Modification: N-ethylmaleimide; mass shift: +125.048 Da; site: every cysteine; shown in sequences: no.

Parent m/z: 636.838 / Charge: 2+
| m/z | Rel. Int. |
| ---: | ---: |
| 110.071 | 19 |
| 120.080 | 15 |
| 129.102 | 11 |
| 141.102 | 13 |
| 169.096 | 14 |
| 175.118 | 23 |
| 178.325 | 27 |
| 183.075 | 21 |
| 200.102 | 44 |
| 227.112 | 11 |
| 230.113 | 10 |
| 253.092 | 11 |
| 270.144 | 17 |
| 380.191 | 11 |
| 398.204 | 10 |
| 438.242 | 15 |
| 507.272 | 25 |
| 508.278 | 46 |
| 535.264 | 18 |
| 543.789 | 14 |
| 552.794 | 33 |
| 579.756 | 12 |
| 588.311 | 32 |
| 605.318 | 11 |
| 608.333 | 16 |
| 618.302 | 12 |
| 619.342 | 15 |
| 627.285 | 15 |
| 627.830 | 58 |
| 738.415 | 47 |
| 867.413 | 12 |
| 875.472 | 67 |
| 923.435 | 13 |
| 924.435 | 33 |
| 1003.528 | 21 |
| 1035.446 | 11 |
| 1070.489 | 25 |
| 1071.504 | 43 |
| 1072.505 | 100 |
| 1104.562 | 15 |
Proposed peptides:
1. PATQHTVYTVR [0.99]
Modifications: none; Formula: C56H89N17O17; Theoretical neutral mass: 1271.6622 Da; Share of listed intensity explained: 47%; Bond coverage: 6 of 10; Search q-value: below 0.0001; Observed mass: 1271.661 Da; Specificity: one end was not made by the enzyme; Order not fixed by the main ion series: T6-V10
Ions assigned:
y1	175.118
y6	738.415
y7	875.472
y7(2+)	438.242
y8	1003.528
y9	1104.562
y9(2+)	552.794
y10(2+)	588.311
b2	169.096
b3	270.144
b4	398.204
b5	535.264
y9-18(2+)	543.789
b4-18	380.191
b6-18	618.302
a2	141.102
precursor-18(2+)	627.830
internal-TQ	230.113
H immonium	110.071

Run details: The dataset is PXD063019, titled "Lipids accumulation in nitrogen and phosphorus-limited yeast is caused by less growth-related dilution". The study covers Yarrowia lipolytica and Rhodotorula toruloides. Experimental condition: strain: IFO0880; material: cells; method: label-free data-dependent acquisition, Orbitrap Fusion Lumos. The enzyme used for digestion was trypsin. Fragmentation = HCD.